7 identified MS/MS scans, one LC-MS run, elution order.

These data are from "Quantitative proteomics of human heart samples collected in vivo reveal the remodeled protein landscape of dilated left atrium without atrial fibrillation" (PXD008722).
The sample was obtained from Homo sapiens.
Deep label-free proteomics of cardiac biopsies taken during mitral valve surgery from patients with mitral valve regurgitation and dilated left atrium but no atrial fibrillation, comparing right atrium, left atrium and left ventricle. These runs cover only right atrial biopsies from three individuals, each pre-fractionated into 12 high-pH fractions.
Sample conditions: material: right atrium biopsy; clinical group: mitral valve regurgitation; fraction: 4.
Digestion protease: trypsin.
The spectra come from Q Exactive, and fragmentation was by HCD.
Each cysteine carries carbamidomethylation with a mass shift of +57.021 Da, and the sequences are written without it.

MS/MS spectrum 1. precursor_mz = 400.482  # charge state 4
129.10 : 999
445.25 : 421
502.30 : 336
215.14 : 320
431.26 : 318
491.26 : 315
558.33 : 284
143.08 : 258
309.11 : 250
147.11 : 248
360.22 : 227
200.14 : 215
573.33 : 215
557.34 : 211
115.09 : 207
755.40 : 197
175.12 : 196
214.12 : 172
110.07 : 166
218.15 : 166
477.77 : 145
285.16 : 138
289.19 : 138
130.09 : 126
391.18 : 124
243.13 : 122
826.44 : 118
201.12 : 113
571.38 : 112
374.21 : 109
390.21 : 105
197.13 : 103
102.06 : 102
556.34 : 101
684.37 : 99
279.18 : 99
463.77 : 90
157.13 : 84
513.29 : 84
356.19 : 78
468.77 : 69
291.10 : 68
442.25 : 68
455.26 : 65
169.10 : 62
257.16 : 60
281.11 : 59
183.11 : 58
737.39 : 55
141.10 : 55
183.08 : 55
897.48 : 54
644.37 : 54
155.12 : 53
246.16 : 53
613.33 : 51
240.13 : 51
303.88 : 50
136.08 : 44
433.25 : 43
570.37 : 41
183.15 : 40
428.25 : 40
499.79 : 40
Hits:
  KAPGTKGTAAAAAAAAAAK picked at isotope +1 - firm
Explained intensity: 44%; Bonds covered: 11 of 18; Observed mass: 1597.899 Da (M+1 peak); Order taken from the database: K1-A2, P3-T5, K6-A10
Assigned peaks: 147.11 (y1); 218.15 (y2); 289.19 (y3); 360.22 (y4); 431.26 (y5); 502.30 (y6); 573.33 (y7); 644.37 (y8); 200.14 (b2); 455.26 (b5); 442.25 (b10^2+); 477.77 (b11^2+); 513.29 (b12^2+); 129.10 (y1-H2O); 130.09 (y1-NH3); 201.12 (y2-NH3); 183.11 (b2-NH3); 169.10 (b4-NH3^2+); 433.25 (b10-H2O^2+); 468.77 (b11-H2O^2+); 214.12 (int AAA); 285.16 (int AAAA)

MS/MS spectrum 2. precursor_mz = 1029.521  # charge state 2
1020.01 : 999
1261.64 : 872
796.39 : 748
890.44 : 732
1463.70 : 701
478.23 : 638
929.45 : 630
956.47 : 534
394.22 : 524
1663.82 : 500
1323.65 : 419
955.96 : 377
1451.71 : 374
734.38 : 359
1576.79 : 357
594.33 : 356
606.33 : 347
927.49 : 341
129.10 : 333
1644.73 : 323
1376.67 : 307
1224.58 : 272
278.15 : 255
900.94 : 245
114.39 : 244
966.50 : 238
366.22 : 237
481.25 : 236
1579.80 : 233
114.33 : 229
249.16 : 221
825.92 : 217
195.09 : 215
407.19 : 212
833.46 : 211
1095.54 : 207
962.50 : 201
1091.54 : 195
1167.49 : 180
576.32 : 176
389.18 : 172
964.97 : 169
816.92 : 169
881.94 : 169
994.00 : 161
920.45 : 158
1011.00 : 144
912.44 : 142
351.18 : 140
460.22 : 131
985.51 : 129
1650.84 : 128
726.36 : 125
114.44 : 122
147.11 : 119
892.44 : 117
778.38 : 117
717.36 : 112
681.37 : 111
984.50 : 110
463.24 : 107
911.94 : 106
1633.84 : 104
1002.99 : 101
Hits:
  AKGHSLSDGLEEVQKAEMK picked at isotope +1 - firm
Explained intensity: 84%; Bonds covered: 16 of 18; Observed mass: 2057.027 Da (M+1 peak); Order taken from the database: A1-K2, G9-L10
Assigned peaks: 147.11 (y1); 278.15 (y2); 407.19 (y3); 478.23 (y4); 606.33 (y5); 734.38 (y6); 833.46 (y7); 962.50 (y8); 1091.54 (y9); 1261.64 (y11); 1376.67 (y12); 1463.70 (y13); 1576.79 (y14); 1663.82 (y15); 900.94 (y16^2+); 929.45 (y17^2+); 394.22 (b4); 481.25 (b5); 594.33 (b6); 681.37 (b7); 796.39 (b8); 966.50 (b10); 1095.54 (b11); 1224.58 (b12); 1323.65 (b13); 1451.71 (b14); 726.36 (b14^2+); 1579.80 (b15); 1650.84 (b16); 825.92 (b16^2+); 890.44 (b17^2+); 955.96 (b18^2+); 129.10 (y1-H2O); 389.18 (y3-H2O); 460.22 (y4-H2O); 717.36 (y6-NH3); 920.45 (y17-H2O^2+); 984.50 (y18-H2O^2+); 463.24 (b5-H2O); 576.32 (b6-H2O); 778.38 (b8-H2O); 816.92 (b16-H2O^2+); 881.94 (b17-NH3^2+); 366.22 (a4); 1020.01 (parent-H2O^2+); 195.09 (int GH); 956.47 (b18^2+ iso1)

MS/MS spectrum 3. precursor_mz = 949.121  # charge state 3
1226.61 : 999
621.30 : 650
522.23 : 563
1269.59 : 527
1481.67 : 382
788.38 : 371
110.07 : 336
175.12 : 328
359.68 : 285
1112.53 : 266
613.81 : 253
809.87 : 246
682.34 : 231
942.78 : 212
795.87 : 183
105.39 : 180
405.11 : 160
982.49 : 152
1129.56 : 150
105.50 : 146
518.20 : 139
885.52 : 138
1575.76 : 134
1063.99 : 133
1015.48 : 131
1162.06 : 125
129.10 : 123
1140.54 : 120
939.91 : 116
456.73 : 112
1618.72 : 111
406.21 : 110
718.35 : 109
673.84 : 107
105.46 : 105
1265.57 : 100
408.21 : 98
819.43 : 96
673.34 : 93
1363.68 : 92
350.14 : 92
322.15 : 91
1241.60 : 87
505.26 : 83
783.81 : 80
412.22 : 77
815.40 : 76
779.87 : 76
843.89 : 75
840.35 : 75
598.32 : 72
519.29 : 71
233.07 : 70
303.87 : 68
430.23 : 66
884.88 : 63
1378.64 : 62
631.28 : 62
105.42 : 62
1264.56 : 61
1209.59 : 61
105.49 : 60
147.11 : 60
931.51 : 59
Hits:
  RSYDVPPPPMEPDHPFYSNISKDR picked at isotope +1 - firm
Explained intensity: 74%; Bonds covered: 13 of 23; Observed mass: 2844.341 Da (M+1 peak); Order taken from the database: R1-D4, P9-M10, P12-D13, S18-D23
Assigned peaks: 175.12 (y1); 819.43 (y7); 982.49 (y8); 1129.56 (y9); 1226.61 (y10); 613.81 (y10^2+); 1363.68 (y11); 682.34 (y11^2+); 1575.76 (y13); 788.38 (y13^2+); 1015.48 (y17^2+); 1063.99 (y18^2+); 1112.53 (y19^2+); 1162.06 (y20^2+); 522.23 (b4); 621.30 (b5); 718.35 (b6); 359.68 (b6^2+); 815.40 (b7); 408.21 (b7^2+); 456.73 (b8^2+); 1140.54 (b10); 1269.59 (b11); 1481.67 (b13); 1618.72 (b14); 809.87 (b14^2+); 1209.59 (y10-NH3); 673.34 (y11-H2O^2+); 779.87 (y13-NH3^2+); 843.89 (y14-H2O^2+); 1241.60 (a11); 942.78 (parent-H2O^3+); 350.14 (int PDH); 110.07 (immonium H); 673.84 (y11-H2O^2+ iso1)

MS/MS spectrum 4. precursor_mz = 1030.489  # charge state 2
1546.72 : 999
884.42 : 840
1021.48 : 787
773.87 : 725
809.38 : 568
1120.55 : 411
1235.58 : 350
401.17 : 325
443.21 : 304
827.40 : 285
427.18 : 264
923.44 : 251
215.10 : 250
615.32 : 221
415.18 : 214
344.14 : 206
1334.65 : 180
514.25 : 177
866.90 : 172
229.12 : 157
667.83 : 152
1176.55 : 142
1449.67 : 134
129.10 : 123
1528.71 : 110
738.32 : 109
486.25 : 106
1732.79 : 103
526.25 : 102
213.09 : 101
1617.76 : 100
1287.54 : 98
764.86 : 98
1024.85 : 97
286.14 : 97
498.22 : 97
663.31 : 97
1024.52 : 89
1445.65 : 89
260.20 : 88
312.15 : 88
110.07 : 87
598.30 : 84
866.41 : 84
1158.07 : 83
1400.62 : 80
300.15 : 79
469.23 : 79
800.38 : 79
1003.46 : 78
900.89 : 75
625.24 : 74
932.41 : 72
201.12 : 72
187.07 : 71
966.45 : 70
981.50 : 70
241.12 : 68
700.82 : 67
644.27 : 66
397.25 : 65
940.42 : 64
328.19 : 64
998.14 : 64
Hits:
  VDIDAPDVDVHGPDW[+31.9898]HLK - good
Explained intensity: 85%; Bonds covered: 14 of 17; Observed mass: 2058.963 Da; Order taken from the database: V1-D2, P13-D14, L17-K18
Assigned peaks: 260.20 (y2); 397.25 (y3); 615.32 (y4); 827.40 (y6); 884.42 (y7); 1021.48 (y8); 1120.55 (y9); 1235.58 (y10); 1334.65 (y11); 667.83 (y11^2+); 1449.67 (y12); 1546.72 (y13); 773.87 (y13^2+); 1617.76 (y14); 809.38 (y14^2+); 1732.79 (y15); 866.90 (y15^2+); 923.44 (y16^2+); 215.10 (b2); 328.19 (b3); 443.21 (b4); 514.25 (b5); 940.42 (b9); 1176.55 (b11); 1445.65 (b14); 900.89 (b16^2+); 129.10 (y1-H2O); 598.30 (y4-NH3); 866.41 (y7-H2O); 1528.71 (y13-H2O); 764.86 (y13-H2O^2+); 800.38 (y14-H2O^2+); 486.25 (a5); 187.07 (int DA); 201.12 (int DI-CO); 213.09 (int PD); 229.12 (int DI); 300.15 (int IDA); 312.15 (int PDV); 344.14 (int DID); 415.18 (int DIDA); 427.18 (int PDVD); 526.25 (int PDVDV); 663.31 (int PDVDVH); 110.07 (immonium H)

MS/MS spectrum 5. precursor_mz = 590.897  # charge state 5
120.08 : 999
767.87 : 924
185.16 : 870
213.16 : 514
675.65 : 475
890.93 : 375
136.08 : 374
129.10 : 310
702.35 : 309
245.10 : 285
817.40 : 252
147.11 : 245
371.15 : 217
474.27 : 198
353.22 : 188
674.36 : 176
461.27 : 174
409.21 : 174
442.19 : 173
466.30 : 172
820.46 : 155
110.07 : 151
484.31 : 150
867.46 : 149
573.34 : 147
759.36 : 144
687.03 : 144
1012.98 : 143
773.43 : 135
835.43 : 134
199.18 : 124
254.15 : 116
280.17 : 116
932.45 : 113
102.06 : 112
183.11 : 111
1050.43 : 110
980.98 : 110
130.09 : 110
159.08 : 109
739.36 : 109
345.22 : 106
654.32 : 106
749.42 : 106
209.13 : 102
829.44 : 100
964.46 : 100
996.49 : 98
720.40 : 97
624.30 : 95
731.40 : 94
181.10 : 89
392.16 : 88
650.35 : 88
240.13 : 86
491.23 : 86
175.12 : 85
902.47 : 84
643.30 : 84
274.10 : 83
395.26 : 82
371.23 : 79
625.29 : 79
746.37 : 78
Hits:
  VIISAPSADAPM[+15.9949]FVMGVNHEKYDNSLK picked at isotope +1 - good
Explained intensity: 71%; Bonds covered: 14 of 26; Observed mass: 2949.449 Da (M+1 peak); Order taken from the database: V1-I2, I3-A5, P6-A10, G16-V17, N18-H19, Y22-D23, N24-L26
Assigned peaks: 147.11 (y1); 461.27 (y4); 739.36 (y6); 867.46 (y7); 996.49 (y8); 624.30 (y10^2+); 702.35 (y12^2+); 767.87 (y13^2+); 817.40 (y14^2+); 890.93 (y15^2+); 964.46 (y16^2+); 643.30 (y16^3+); 1012.98 (y17^2+); 675.65 (y17^3+); 213.16 (b2); 484.31 (b5); 129.10 (y1-H2O); 130.09 (y1-NH3); 759.36 (y13-NH3^2+); 980.98 (y17-CH4SO^2+); 395.26 (b4-H2O); 466.30 (b5-H2O); 185.16 (a2); 159.08 (int SA); 245.10 (int PM[+15.9949]); 274.10 (int SAD); 371.15 (int PSAD); 392.16 (int PM[+15.9949]F); 442.19 (int PSADA); 491.23 (int PM[+15.9949]FV); 102.06 (immonium E); 110.07 (immonium H); 120.08 (immonium F); 136.08 (immonium Y)

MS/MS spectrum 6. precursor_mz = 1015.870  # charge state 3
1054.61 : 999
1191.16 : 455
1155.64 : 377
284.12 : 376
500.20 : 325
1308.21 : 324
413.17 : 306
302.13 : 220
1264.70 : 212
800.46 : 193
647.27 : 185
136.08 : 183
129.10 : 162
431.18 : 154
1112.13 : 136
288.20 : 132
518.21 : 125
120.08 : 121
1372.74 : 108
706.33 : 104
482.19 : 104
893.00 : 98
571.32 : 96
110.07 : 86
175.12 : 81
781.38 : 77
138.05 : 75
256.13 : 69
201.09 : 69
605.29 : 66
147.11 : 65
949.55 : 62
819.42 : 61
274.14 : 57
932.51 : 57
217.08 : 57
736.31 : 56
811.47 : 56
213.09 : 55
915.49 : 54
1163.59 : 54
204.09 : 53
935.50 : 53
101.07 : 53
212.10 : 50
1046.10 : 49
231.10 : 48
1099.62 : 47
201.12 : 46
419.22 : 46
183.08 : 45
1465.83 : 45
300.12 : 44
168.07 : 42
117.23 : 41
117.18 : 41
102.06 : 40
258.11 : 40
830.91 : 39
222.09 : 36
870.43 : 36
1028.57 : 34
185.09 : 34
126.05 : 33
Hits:
  [+27.9949]-TATESFASDPILYRPVAVALDTKGPEIR - good
Explained intensity: 79%; Bonds covered: 19 of 27; Observed mass: 3044.588 Da; Order taken from the database: T1-A2, P10-I11, P15-V18, T22-K23, G24-E26
Assigned peaks: 175.12 (y1); 288.20 (y2); 571.32 (y5); 800.46 (y7); 915.49 (y8); 1028.57 (y9); 1099.62 (y10); 1465.83 (y14); 811.47 (y15^2+); 893.00 (y16^2+); 949.55 (y17^2+); 1054.61 (y19^2+); 1112.13 (y20^2+); 1155.64 (y21^2+); 1191.16 (y22^2+); 1264.70 (y23^2+); 1308.21 (y24^2+); 1372.74 (y25^2+); 201.09 (b2); 302.13 (b3); 431.18 (b4); 518.21 (b5); 736.31 (b7); 1046.10 (y19-NH3^2+); 183.08 (b2-H2O); 284.12 (b3-H2O); 413.17 (b4-H2O); 500.20 (b5-H2O); 647.27 (b6-H2O); 102.06 (a1); 274.14 (a3); 185.09 (int DP-CO); 213.09 (int DP); 217.08 (int ES); 231.10 (int TE); 300.12 (int SDP); 120.08 (immonium F); 136.08 (immonium Y)

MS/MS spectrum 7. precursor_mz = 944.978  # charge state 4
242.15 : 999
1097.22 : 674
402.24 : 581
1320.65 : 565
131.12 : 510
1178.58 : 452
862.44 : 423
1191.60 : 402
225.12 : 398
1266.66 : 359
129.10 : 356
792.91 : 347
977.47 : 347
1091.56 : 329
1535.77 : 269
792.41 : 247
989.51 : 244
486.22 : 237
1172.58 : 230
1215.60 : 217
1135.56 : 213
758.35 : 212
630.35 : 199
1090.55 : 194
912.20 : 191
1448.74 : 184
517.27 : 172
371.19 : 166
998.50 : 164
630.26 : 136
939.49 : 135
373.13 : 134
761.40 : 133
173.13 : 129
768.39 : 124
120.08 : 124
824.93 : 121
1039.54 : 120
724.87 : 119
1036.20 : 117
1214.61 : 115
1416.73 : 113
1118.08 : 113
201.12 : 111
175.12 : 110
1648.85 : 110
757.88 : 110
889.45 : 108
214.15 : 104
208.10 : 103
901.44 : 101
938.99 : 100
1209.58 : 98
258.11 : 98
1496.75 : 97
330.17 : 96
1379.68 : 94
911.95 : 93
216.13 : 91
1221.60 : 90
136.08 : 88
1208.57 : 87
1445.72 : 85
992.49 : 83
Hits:
  IQEDPSLCGDKPSISAVTVELSKETLDTMLDGLGR picked at isotope +2 - firm
Explained intensity: 71%; Bonds covered: 23 of 34; Observed mass: 3775.883 Da (M+2 peak); Order taken from the database: I1-Q2, P5-L7, G9-K11, P12-I14, S15-V17, G32-G34
Assigned peaks: 175.12 (y1); 402.24 (y4); 517.27 (y5); 630.35 (y6); 761.40 (y7); 862.44 (y8); 977.47 (y9); 1090.55 (y10); 1191.60 (y11); 1320.65 (y12); 1448.74 (y13); 724.87 (y13^2+); 1535.77 (y14); 768.39 (y14^2+); 1648.85 (y15); 824.93 (y15^2+); 889.45 (y16^2+); 938.99 (y17^2+); 989.51 (y18^2+); 1118.08 (y21^2+); 1266.66 (y24^2+); 1416.73 (y27^2+); 1496.75 (y28^2+); 1097.22 (y31^3+); 1135.56 (y32^3+); 1178.58 (y33^3+); 242.15 (b2); 371.19 (b3); 486.22 (b4); 225.12 (b2-NH3); 214.15 (a2); 173.13 (int SL-CO); 201.12 (int SL); 216.13 (int SK); 258.11 (int QE); 330.17 (int TVE); 373.13 (int QED); 630.26 (int PSLCGD); 939.49 (y17^2+ iso1); 1091.56 (y10 iso1)